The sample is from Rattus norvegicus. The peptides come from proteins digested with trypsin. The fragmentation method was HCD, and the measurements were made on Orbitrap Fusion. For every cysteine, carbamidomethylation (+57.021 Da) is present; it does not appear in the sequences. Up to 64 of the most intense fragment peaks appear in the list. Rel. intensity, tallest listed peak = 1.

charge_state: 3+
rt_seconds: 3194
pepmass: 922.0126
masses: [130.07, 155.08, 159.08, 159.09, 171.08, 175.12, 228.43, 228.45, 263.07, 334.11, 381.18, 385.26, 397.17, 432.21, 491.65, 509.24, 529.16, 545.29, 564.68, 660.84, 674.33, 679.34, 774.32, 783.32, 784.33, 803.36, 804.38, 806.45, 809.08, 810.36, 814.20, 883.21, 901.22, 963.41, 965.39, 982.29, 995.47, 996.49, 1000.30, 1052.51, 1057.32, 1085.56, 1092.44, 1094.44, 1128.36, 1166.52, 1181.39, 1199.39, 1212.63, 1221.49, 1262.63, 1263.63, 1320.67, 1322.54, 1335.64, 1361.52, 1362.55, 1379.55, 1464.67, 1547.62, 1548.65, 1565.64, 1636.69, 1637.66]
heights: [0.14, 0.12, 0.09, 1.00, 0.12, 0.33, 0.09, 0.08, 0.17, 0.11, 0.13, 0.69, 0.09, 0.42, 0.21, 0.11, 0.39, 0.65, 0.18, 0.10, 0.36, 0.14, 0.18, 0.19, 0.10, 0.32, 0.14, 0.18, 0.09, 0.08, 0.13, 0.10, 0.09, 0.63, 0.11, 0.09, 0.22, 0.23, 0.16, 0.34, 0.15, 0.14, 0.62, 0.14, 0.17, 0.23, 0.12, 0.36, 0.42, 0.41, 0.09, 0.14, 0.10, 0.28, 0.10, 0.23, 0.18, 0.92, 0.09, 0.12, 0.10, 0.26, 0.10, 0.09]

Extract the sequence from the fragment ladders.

The neutral mass calculated from the precursor m/z 922.0126 and charge 3+ is 2763.016 Da.

y series | from C-terminus | start H2O + H+ (19.018):
y1 175.12: +156.10 = R
y3 385.26: +210.14 = a gap that fits L/I + P (order open)
y4 545.29: +160.03 = C(+57.02)
y5 674.33: +129.04 = E
y6 803.36: +129.03 = E
y7 963.41: +160.05 = C(+57.02)
y8 1092.44: +129.03 = E
y9 1221.49: +129.05 = E
y10 1322.54: +101.05 = T
y11 1379.55: +57.01 = G
y12 1565.64: +186.09 = W
y13 1636.69: +71.05 = A
Subtracting the last y ion from MH+: 1127.33 = an open gap

From the N-terminus, the b series, with one proton (1.007) as its origin:
b2 263.07: +262.06 = a gap that fits D + M(+15.99), or M + M (order open)
b3 334.11: +71.04 = A
b? 814.20: +480.09 = an open gap
b? 901.22: +87.02 = S
b? 1000.30: +99.08 = V
b? 1057.32: +57.02 = G
b? 1128.36: +71.04 = A
b? 1199.39: +71.03 = A

From these steps alone: (262.06 Da)A(480.09 Da)SVGAAWGTEECEEC(210.14 Da)R.

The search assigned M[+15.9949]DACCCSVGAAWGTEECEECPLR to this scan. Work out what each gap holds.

Gap 262.06 -> M[+15.9949]D (262.062)
Gap 480.09 -> C[+57.0215]C[+57.0215]C[+57.0215] (480.092)
Gap 210.14 -> PL (210.137)
Its calculated mass is 2763.016 Da, and the precursor gives 2763.016.

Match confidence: high
Assignments: 159.08 (internal-GT) | 159.09 (imm W) | 175.12 (y1) | 263.07 (b2) | 334.11 (b3) | 385.26 (y3) | 545.29 (y4) | 674.33 (y5) | 774.32 (y12-H2O^2+) | 783.32 (y12^2+) | 803.36 (y6) | 814.20 (b6) | 883.21 (b7-H2O) | 901.22 (b7) | 963.41 (y7) | 982.29 (b8-H2O) | 1000.30 (b8) | 1057.32 (b9) | 1092.44 (y8) | 1128.36 (b10) | 1181.39 (b11-H2O) | 1199.39 (b11) | 1221.49 (y9) | 1322.54 (y10) | 1362.55 (y11-NH3) | 1379.55 (y11) | 1547.62 (y12-H2O) | 1565.64 (y12) | 1636.69 (y13)